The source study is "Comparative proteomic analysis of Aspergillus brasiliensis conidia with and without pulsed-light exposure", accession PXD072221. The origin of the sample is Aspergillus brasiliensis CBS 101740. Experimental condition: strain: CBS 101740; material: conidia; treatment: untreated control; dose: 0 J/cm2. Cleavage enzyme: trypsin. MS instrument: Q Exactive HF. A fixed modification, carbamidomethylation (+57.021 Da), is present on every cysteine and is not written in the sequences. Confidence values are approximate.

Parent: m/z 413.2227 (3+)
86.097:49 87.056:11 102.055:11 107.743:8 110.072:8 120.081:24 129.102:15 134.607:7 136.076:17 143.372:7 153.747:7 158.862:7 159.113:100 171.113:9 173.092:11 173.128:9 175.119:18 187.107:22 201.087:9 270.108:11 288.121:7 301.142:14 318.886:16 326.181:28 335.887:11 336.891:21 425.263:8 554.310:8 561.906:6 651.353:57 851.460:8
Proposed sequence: SVEASIPEHLR
Probability correct: 99%
Mods: none; Elemental formula: C53H88N16O18; Theoretical neutral mass: 1236.6463 Da; Precursor error: +0.0 ppm; Share of listed intensity explained: 65%; Bonds covered: 6 of 10; Protein match: Alpha-1,4 glucan phosphorylase (ASPBRDRAFT_671154, A0A1L9UPZ3); Observed mass: 1236.646 Da; Order not shown by the fragments: S1-V2, E3-A4, S5-I6, H9-L10
Fragment matches:
imm(L/I): 86.10
imm(E): 102.06
imm(H): 110.07
a2+: 159.11
int EA-CO: 173.09
y1+: 175.12
b2+: 187.11
int EA: 201.09
int EAS-H2O: 270.11
int EAS: 288.12
y5++: 326.18
y3+: 425.26
y4+: 554.31
y5+: 651.35
y7+: 851.46